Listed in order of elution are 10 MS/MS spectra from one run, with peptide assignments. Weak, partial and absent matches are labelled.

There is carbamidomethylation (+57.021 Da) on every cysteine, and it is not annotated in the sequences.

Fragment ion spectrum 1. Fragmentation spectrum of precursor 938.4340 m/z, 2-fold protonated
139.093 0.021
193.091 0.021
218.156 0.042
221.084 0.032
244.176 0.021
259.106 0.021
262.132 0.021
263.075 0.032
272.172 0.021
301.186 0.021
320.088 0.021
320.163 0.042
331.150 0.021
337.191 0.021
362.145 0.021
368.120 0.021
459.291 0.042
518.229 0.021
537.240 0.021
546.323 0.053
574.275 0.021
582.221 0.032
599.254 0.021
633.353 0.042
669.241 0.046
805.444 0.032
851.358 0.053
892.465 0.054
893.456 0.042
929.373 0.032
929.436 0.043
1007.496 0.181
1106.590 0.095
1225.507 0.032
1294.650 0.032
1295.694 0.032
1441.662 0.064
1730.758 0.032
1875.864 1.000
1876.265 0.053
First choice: GYVDM(ox)STVDSATSSQIAK
Reliability: 99%
Also possible: -
PTMs: oxidation on M5
Intensity explained: 73%
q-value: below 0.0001
Order not fixed by the main ion series: G1-V3, S6-T7, A11-T12, Q15-K18
Interpreted peaks:
320.16 b3
459.29 y4
546.32 y5
582.22 b5
633.35 y6
805.44 y8
851.36 b8-H2O
892.47 y9
929.44 precursor-H2O++
1007.50 y10
1106.59 y11
1225.51 b12-H2O
1294.65 y13
1441.66 y14
1875.86 precursor

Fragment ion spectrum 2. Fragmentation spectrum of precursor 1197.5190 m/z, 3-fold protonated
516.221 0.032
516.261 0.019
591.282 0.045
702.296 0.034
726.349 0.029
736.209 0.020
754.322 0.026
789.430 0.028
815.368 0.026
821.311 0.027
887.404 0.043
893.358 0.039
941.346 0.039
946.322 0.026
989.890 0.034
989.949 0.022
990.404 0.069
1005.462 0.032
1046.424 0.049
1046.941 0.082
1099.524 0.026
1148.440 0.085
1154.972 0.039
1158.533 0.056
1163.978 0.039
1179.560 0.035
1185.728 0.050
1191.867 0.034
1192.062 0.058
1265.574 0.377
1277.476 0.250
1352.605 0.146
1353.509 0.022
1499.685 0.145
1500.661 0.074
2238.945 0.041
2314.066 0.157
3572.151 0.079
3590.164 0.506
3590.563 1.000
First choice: S(ph)NSFRDTM(ox)IEPPSYADAIFSPYLADDSNGSAR
Reliability: 45%
Also possible: SNS(ph)FRDTM(ox)IEPPSYADAIFSPYLADDSNGSAR (25%); SNSFRDT(ph)M(ox)IEPPSYADAIFSPYLADDSNGSAR (15%)
Interpreted peaks (top candidate):
591.28 y6
989.89 b17++
1005.46 y10
1046.42 b18++
1148.44 b9
1154.97 b20-NH3++
1191.87 precursor-NH3+++
1265.57 y12
1277.48 b10
1352.61 y13
1499.69 y14
1500.66 b26++
2238.95 b19
2314.07 y22

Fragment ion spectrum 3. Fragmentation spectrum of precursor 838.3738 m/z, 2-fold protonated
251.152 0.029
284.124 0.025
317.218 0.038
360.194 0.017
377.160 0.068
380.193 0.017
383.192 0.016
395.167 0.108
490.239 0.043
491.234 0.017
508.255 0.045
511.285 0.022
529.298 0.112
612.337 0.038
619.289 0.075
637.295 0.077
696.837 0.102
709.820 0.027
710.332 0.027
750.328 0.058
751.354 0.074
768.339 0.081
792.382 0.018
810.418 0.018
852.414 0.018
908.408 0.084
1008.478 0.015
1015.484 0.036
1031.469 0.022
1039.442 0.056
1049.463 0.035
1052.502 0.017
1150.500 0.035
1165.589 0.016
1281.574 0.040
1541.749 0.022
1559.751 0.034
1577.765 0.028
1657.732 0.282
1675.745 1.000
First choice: EQHLEMPTT(ph)PDAVK
Reliability: 85%
Also possible: EQHLEMPT(ph)TPDAVK (10%)
PTMs: phosphorylation on T9
Intensity explained: 73%
Order not fixed by the main ion series: E1-Q2, P7-T9, P10-D11, A12-K14
Interpreted peaks (top candidate):
284.12 internal PDA
317.22 y3
377.16 b3-H2O
380.19 internal HLE
383.19 internal PDAV
395.17 b3
490.24 b4-H2O
491.23 b4-NH3
508.26 b4
511.29 y5-H2O
529.30 y5
612.34 y6-H3PO4
619.29 b5-H2O
637.30 b5
709.82 y12++
750.33 b6-H2O
768.34 b6
908.41 y8
1039.44 y9
1049.46 b9-H3PO4
1150.50 y10-H2O
1281.57 y11
1675.75 precursor

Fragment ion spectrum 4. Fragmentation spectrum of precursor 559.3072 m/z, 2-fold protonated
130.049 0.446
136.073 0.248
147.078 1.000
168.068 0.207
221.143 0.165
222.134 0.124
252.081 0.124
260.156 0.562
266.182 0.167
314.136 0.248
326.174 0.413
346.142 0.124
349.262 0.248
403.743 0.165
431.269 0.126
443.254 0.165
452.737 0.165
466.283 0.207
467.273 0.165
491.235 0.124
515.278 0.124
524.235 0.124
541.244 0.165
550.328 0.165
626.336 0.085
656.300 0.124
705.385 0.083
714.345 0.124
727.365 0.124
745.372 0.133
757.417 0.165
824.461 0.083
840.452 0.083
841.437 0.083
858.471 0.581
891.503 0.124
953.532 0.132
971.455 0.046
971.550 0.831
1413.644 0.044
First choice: ESTTTKPLLQ
Reliability: 90%
Also possible: -
PTMs: none
Intensity explained: 46%
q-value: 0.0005
Order not fixed by the main ion series: E1-P7
Interpreted peaks:
130.05 y1-NH3
147.08 y1
260.16 y2
727.37 b7-H2O
745.37 b7
840.45 b8-H2O
841.44 b8-NH3
858.47 b8
953.53 b9-H2O
971.55 b9

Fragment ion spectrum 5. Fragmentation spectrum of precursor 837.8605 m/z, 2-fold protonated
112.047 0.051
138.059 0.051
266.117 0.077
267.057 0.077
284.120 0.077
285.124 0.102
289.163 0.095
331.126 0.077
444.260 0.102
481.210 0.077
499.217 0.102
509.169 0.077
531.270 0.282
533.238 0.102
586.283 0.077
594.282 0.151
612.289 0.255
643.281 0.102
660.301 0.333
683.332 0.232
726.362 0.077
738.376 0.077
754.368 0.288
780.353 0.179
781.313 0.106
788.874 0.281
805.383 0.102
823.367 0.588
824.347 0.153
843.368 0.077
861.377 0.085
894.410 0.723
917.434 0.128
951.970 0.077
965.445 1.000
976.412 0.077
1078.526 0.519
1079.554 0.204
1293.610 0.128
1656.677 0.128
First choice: S(ph)VDSQLAAYENQNR
Reliability: 95%
Also possible: SVDS(ph)QLAAYENQNR (5%)
PTMs: phosphorylation on S1
Intensity explained: 71%
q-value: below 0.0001
Order not fixed by the main ion series: V2-D3, S4-Q5, N11-Q12, N13-R14
Interpreted peaks (top candidate):
284.12 b3-H3PO4
289.16 y2
331.13 internal DSQ
499.22 b5-H3PO4
531.27 y4
612.29 b6-H3PO4
643.28 y5-NH3
660.30 y5
683.33 b7-H3PO4
754.37 y13++
781.31 b7
788.87 precursor-H3PO4++
823.37 y6
894.41 y7
917.43 b9-H3PO4
965.45 y8
1078.53 y9
1293.61 y11

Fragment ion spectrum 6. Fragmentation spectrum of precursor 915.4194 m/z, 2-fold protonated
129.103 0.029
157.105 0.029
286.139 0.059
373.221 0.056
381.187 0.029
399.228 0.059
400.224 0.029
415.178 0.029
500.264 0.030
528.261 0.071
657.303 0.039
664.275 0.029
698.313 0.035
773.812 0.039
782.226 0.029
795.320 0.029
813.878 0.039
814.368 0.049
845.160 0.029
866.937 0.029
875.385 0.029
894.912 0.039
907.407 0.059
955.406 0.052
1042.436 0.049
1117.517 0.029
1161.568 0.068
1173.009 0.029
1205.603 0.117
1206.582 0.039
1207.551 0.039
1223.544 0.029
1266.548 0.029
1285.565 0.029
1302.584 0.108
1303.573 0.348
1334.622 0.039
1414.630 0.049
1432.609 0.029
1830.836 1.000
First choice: GVEIEPYSSLNTS(ph)PTR
Reliability: 70%
Also possible: GVEIEPYSSLNT(ph)SPTR (10%); GVEIEPYSS(ph)LNTSPTR (5%)
Interpreted peaks (top candidate):
129.10 a2
286.14 b3
373.22 y3
399.23 b4
528.26 b5
955.41 y8
1042.44 y9
1285.57 y11-NH3
1302.58 y11

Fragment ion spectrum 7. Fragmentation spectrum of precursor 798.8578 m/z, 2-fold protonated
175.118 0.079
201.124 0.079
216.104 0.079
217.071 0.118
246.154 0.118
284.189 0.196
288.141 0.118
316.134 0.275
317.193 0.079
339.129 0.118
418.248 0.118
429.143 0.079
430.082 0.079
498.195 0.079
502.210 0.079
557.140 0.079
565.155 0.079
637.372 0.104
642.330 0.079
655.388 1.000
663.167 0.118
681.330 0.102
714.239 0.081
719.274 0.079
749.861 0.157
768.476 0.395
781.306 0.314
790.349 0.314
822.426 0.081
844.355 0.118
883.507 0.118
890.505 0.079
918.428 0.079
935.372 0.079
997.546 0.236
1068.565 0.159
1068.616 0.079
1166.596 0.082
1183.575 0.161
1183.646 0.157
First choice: M(ox)S(ph)VDANDLPQLAAR
Reliability: 99%
Also possible: -
PTMs: oxidation on M1 and phosphorylation on S2
Intensity explained: 52%
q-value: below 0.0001
Order not fixed by the main ion series: M1-D4, P9-L11
Interpreted peaks:
175.12 y1
246.15 y2
316.13 b3-H3PO4
317.19 y3
655.39 y6
749.86 precursor-H3PO4++
768.48 y7
790.35 precursor-NH3++
844.36 b8-H3PO4
883.51 y8
997.55 y9
1068.57 y10
1166.60 y11-NH3

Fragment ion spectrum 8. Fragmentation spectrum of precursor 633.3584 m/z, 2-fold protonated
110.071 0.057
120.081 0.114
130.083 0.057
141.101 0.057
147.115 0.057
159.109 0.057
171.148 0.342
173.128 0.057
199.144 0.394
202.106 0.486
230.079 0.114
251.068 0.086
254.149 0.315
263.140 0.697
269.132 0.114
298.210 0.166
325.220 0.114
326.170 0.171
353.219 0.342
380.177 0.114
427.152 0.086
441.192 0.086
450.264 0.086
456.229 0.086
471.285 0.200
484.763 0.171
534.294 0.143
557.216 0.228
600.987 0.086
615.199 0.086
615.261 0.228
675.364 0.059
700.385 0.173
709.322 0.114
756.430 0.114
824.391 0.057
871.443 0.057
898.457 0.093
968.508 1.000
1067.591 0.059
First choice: VVVPGNPLDDLK
Reliability: 45%
Also possible: VVVPGNPLDDIK (45%)
Interpreted peaks (top candidate):
147.12 y1
171.15 a2
199.14 b2
254.15 internal VPG
298.21 b3
326.17 internal PLD
353.22 internal VVPG
484.76 y9++
534.29 y10++
700.39 y6
871.44 y8
968.51 y9
1067.59 y10

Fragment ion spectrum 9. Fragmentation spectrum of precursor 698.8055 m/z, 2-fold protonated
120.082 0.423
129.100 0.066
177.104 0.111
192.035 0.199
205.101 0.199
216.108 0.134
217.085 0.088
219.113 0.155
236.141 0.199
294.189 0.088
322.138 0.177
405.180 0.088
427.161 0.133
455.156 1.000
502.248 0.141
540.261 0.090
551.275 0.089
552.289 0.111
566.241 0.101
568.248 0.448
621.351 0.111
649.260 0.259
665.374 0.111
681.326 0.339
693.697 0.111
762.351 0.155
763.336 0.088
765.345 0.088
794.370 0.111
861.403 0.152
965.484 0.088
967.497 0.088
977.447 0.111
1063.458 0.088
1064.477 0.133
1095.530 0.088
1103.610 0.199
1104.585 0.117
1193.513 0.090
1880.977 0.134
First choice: GFESDVLSTS(ph)FK
Reliability: 50%
Also possible: GFESDVLS(ph)TSFK (25%); GFESDVLST(ph)SFK (15%)
Interpreted peaks (top candidate):
120.08 F immonium
177.10 a2
205.10 b2
551.28 y5-H3PO4
649.26 y5
762.35 y6
861.40 y7
965.48 y9-H3PO4
1063.46 y9

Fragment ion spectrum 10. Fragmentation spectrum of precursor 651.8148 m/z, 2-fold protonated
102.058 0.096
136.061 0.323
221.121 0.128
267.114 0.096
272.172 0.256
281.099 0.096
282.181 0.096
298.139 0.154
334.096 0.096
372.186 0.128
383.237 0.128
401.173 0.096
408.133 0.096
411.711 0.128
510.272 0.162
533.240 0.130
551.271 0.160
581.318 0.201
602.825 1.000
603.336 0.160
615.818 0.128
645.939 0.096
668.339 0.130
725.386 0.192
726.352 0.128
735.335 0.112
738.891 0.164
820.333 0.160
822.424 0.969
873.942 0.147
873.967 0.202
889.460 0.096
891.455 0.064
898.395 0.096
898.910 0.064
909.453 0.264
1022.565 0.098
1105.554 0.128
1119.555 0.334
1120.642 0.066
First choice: IS(ph)LSPGSATHPR
Reliability: 70%
Also possible: ISLS(ph)PGSATHPR (25%)
Interpreted peaks (top candidate):
272.17 y2
411.71 y8++
510.27 y4
581.32 y5
602.83 precursor-H3PO4++
668.34 y6
822.42 y8
891.46 y9-H2O
909.45 y9

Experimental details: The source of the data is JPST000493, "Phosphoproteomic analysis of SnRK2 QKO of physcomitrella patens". The study looks for phosphoproteins that act downstream of SnRK2 protein kinases in abscisic acid (ABA) signalling in the moss Physcomitrella patens. Phosphoproteomes of a SnRK2 quadruple knockout mutant were measured by label-free LC-MS/MS, presumably alongside wild type. Recorded for this sample: organism: Physcomitrella patens. Proteins were subjected to digestion with trypsin. The mass spectrometer was TripleTOF 5600.